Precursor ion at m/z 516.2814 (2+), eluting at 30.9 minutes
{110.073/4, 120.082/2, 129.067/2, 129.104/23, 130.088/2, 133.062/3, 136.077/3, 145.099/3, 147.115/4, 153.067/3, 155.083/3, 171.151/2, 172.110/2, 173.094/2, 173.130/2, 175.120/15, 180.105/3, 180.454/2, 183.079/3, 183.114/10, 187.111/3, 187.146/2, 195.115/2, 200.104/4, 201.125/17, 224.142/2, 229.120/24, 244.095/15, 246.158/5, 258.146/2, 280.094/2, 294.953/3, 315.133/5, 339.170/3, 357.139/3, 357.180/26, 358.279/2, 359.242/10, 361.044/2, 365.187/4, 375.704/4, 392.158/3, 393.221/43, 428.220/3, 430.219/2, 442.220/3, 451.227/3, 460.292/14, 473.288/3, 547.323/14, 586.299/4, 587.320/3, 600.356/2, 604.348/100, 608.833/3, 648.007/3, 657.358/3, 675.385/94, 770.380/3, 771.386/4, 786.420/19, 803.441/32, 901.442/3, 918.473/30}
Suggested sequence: LDQAGSTLAR
Match confidence: confident
Modifications: none; Elemental formula: C42H74N14O16; Monoisotopic mass: 1030.5407 Da; Explained intensity: 78%; Cleavages seen: 9 of 9; Neutral mass: 1030.548 Da; Residues whose order the peaks leave open: none
Ion assignments: {"int(AG)": 129.067, "int(QA-CO)": 172.110, "y1": 175.120, "int(QA)": 200.104, "a2": 201.125, "b2": 229.120, "int(DQ)": 244.095, "y2": 246.158, "int(DQA)": 315.133, "b3-H2O": 339.170, "b3": 357.180, "y3": 359.242, "y8-H2O^2": 393.221, "b4": 428.220, "y9-NH3^2": 451.227, "y4": 460.292, "y5": 547.323, "y6-NH3": 587.320, "y6": 604.348, "y7": 675.385, "y8-NH3": 786.420, "y8": 803.441, "y9-NH3": 901.442, "y9": 918.473}

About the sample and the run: The sample under study is from Homo sapiens. The fragments were produced by HCD.